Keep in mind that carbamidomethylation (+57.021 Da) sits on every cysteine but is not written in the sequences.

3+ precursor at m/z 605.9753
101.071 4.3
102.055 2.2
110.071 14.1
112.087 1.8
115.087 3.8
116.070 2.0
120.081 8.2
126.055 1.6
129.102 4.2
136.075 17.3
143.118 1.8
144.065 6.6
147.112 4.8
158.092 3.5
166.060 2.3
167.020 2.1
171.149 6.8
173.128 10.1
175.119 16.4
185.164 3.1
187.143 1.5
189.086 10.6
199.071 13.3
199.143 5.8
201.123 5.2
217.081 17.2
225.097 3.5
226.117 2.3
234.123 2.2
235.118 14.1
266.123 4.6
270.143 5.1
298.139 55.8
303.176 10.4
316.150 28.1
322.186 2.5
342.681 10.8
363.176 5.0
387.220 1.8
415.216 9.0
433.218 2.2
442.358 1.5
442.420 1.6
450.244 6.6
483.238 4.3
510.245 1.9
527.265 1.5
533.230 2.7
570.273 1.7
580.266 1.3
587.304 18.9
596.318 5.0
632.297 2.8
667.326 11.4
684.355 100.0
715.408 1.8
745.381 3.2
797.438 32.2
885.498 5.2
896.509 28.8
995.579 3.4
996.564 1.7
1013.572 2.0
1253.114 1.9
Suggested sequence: VM(+15.99)HVIPQSYIVDDQR 90%
Explained intensity: 15%
Backbone bonds with an ion: 7 of 14
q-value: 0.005
Protein: Cell division protein FtsA (ftsA, A0AA87NKH5)
Fragment matches:
- y1+, 175.119
- y2+, 303.176
- y4+, 533.230
- y5+, 632.297
- y6+, 745.381
- b4+, 483.238
- b5+, 596.318
- y1-NH3+, 158.092
- b9-H2O++, 527.265
- Q immonium, 101.071
- H immonium, 110.071
- R-NH3 immonium, 112.087
- Y immonium, 136.075
Likely also present: DTVVLPHQFR (2+, m/z 606.33): b2+ 217.081, b3+ 316.150, y2+ 322.186, b4+ 415.216, y3+ 450.244, y4+ 587.304, y5+ 684.355, y6+ 797.438, y7+ 896.509, y8+ 995.579

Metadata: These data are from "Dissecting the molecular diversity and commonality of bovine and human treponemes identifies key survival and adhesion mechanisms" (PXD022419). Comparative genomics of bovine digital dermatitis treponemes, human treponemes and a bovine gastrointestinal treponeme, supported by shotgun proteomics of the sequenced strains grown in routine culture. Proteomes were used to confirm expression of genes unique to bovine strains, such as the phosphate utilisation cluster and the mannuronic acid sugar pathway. Sample conditions: material: cell pellet. Proteins were proteolysed with trypsin. For these measurements the instrument was Q Exactive.